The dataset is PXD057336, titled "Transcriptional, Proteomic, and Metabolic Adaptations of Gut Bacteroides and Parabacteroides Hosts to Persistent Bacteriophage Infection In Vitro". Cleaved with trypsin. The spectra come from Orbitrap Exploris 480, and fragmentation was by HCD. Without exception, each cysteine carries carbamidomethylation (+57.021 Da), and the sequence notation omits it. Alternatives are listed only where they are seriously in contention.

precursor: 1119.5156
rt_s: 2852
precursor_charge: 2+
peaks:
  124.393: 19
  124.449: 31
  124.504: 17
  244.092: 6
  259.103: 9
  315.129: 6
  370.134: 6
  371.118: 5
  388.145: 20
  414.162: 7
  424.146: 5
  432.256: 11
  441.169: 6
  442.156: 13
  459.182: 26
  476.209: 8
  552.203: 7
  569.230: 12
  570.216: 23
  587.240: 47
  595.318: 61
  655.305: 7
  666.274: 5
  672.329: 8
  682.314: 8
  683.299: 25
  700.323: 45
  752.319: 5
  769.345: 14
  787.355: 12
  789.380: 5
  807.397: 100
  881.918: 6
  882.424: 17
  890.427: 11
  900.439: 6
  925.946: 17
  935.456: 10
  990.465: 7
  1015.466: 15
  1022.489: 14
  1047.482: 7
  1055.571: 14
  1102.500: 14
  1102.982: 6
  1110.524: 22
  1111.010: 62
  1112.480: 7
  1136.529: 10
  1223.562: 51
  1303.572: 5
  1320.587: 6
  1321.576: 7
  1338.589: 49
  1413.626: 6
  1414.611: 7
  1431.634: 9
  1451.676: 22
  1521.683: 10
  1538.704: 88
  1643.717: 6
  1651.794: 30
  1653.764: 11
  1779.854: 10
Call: SGNEAQISIDSNSQPDYREK
Confidence: 0.99
Lower-ranked matches: none
Modified residues: none
Mass error: -1.3 ppm
Share of listed intensity explained: 84%
Backbone bonds with an ion: 15 of 19
Protein match: Ketol-acid reductoisomerase (ilvC, A0A412YDC4)
Residues: 300-319
Stretches of unproven order: S1-G2, P15-D16, R18-K20
Matched peaks:
* 432.256 = y3
* 595.318 = y4
* 807.397 = y6
* 935.456 = y7
* 1022.489 = y8
* 1136.529 = y9
* 1223.562 = y10
* 1338.589 = y11
* 1451.676 = y12
* 1538.704 = y13
* 1651.794 = y14
* 1779.854 = y15
* 890.427 = y15++
* 925.946 = y16++
* 990.465 = y17++
* 1047.482 = y18++
* 259.103 = b3
* 388.145 = b4
* 459.182 = b5
* 587.240 = b6
* 700.323 = b7
* 787.355 = b8
* 900.439 = b9
* 1015.466 = b10
* 1102.500 = b11
* 1303.572 = b13
* 1431.634 = b14
* 1643.717 = b16
* 789.380 = y6-H2O
* 1320.587 = y11-H2O
* 1521.683 = y13-NH3
* 881.918 = y15-NH3++
* 370.134 = b4-H2O
* 371.118 = b4-NH3
* 441.169 = b5-H2O
* 442.156 = b5-NH3
* 569.230 = b6-H2O
* 570.216 = b6-NH3
* 682.314 = b7-H2O
* 683.299 = b7-NH3
* 769.345 = b8-H2O
* 882.424 = b9-H2O
* 1413.626 = b14-H2O
* 1414.611 = b14-NH3
* 672.329 = a7
* 1111.010 = parent-NH3++
* 244.092 = int. NE
* 315.129 = int. NEA